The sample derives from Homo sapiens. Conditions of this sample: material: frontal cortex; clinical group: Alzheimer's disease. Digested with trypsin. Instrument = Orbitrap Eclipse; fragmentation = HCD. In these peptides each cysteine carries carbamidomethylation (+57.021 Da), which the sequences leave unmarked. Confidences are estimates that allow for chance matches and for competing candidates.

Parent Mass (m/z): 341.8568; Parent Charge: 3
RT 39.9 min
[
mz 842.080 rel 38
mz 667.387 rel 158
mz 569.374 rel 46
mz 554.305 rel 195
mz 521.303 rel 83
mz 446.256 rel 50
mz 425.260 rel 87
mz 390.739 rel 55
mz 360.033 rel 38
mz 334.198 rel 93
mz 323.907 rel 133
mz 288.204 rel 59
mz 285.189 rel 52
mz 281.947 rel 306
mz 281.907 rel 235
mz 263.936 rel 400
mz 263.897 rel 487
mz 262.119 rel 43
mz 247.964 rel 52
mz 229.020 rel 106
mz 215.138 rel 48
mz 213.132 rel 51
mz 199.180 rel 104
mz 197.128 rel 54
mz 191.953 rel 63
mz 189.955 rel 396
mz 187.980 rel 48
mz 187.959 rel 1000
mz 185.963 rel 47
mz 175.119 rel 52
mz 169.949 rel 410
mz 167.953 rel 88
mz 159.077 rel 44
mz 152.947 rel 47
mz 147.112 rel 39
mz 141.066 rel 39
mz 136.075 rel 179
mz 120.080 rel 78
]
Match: GGELLEHIR
Match confidence: fairly high
Modified residues: none; Matched intensity: 15%; Bond coverage: 6 of 8; Taxon: Homo sapiens; Neutral mass: 1022.549 Da; Residues the ladder does not order: G1-E3
Peak labels: 175.119 (y1), 213.132 (y3++), 288.204 (y2), 334.198 (y5++), 390.739 (y6++), 425.260 (y3), 446.256 (y7-H2O++), 554.305 (y4), 667.387 (y5)